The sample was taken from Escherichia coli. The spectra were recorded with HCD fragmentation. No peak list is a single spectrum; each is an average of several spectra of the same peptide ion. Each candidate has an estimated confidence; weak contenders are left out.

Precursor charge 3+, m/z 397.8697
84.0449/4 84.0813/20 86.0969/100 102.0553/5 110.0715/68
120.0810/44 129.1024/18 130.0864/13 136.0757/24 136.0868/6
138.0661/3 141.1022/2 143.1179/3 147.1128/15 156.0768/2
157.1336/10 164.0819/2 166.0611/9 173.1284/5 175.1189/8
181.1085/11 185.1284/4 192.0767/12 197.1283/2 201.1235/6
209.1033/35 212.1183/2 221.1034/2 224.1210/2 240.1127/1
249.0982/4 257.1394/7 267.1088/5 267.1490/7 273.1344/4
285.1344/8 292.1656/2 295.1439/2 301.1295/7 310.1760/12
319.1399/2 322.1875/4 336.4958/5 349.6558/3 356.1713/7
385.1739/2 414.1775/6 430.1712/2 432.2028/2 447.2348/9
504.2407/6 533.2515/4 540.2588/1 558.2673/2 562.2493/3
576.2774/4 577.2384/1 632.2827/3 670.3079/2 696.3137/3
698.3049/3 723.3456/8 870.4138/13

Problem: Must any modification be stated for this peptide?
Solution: None.

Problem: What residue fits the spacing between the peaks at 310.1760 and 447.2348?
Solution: Taking the difference yields 137.0588, in agreement with histidine (H), residue mass 137.0589.

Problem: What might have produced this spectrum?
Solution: IAHFFEHYK
Probability correct: 0.99

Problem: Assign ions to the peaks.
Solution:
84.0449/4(immonium E-H2O) 84.0813/20(immonium K-NH3) 86.0969/100(immonium L/I) 102.0553/5(immonium E) 110.0715/68(immonium H)
120.0810/44(immonium F) 129.1024/18(y1-H2O) 130.0864/13(y1-NH3) 136.0757/24(immonium Y) 136.0868/6(?)
138.0661/3(?) 141.1022/2(?) 143.1179/3(?) 147.1128/15(y1) 156.0768/2(?)
157.1336/10(a2) 164.0819/2(?) 166.0611/9(?) 173.1284/5(?) 175.1189/8(?)
181.1085/11(internal-AH-CO) 185.1284/4(b2) 192.0767/12(?) 197.1283/2(?) 201.1235/6(?)
209.1033/35(internal-AH) 212.1183/2(?) 221.1034/2(?) 224.1210/2(y3(2+)) 240.1127/1(?)
249.0982/4(internal-EH-H2O) 257.1394/7(internal-HF-CO) 267.1088/5(internal-EH) 267.1490/7(internal-FF-CO) 273.1344/4(internal-HY-CO)
285.1344/8(internal-HF) 292.1656/2(y2-H2O) 295.1439/2(internal-FF) 301.1295/7(internal-HY) 310.1760/12(y2)
319.1399/2(?) 322.1875/4(b3) 336.4958/5(y7(3+)) 349.6558/3(?) 356.1713/7(internal-AHF)
385.1739/2(?) 414.1775/6(internal-FEH) 430.1712/2(internal-EHY) 432.2028/2(internal-HFF) 447.2348/9(y3)
504.2407/6(y7(2+)) 533.2515/4(?) 540.2588/1(?) 558.2673/2(y4-H2O) 562.2493/3(?)
576.2774/4(y4) 577.2384/1(internal-FEHY) 632.2827/3(?) 670.3079/2(?) 696.3137/3(?)
698.3049/3(?) 723.3456/8(y5) 870.4138/13(y6)